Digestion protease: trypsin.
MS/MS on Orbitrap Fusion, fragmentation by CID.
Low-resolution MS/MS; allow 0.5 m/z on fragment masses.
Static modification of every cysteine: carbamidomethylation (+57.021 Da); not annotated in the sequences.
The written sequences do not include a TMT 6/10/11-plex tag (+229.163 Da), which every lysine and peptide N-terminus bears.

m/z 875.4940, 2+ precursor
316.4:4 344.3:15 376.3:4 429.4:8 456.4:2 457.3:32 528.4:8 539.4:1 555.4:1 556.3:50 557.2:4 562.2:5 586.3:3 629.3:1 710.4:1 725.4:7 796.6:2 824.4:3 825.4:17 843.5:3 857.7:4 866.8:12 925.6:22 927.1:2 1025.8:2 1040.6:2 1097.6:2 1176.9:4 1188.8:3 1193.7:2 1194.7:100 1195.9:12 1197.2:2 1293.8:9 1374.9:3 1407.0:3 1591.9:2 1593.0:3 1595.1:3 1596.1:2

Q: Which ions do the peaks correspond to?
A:
a1 316.4
b1 344.3
y1 376.3
a2 429.4
b2 457.3
a3 528.4
b3-NH3 539.4
b3 556.3
b3 iso1 557.2
y3 562.2
b5 710.4
y4 725.4
y5 824.4
b6 825.4
p-H2O 2+ 866.8
y6 925.6
y8 1097.6
b9 1188.8
y9 1194.7
y9 iso1 1195.9
y10 1293.8
b11 1374.9
y11 1407.0

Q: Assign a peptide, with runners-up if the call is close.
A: NLVPGDTVYGEK
Estimated confidence: 99%

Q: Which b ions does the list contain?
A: b1, b2, b3, b5, b6, b9 and b11.